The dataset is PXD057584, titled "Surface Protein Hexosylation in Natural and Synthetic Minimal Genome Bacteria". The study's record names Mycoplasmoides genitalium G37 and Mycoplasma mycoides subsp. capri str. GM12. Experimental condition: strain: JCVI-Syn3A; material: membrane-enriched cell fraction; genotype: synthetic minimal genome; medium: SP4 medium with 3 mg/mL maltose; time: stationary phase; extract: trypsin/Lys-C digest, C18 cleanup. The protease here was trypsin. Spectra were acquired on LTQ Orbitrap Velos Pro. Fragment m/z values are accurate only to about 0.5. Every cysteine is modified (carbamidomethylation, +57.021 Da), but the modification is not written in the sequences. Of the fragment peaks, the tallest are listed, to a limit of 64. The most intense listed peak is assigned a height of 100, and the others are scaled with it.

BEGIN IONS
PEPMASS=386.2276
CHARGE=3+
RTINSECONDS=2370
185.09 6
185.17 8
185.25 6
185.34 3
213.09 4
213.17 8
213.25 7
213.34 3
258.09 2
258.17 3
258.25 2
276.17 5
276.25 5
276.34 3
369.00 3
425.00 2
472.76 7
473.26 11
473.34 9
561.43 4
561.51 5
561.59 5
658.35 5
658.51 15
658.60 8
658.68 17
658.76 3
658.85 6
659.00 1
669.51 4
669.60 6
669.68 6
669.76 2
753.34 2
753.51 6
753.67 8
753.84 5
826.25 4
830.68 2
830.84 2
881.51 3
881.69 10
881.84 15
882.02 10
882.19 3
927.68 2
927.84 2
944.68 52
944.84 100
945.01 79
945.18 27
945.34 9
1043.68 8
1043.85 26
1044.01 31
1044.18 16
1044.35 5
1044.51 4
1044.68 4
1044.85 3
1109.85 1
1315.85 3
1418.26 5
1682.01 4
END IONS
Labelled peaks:
* 276.25 = y2 +EK
* 830.84 = y7
* 944.84 = y8 +N
* 473.26 = y8^2
* 1044.01 = y9 +V
* 213.25 = b2 +IV
* 881.84 = b8
* 185.17 = a2
Candidates, best first:
1. IVNAVLRDEK | fairly high, 90%
Molecular formula: C50H89N15O16
Calculated mass: 1155.6612 Da
Mass error: -0.2 ppm
Intensity explained: 28%
Bond coverage: 4 of 9
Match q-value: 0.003
Measured neutral mass: 1155.661 Da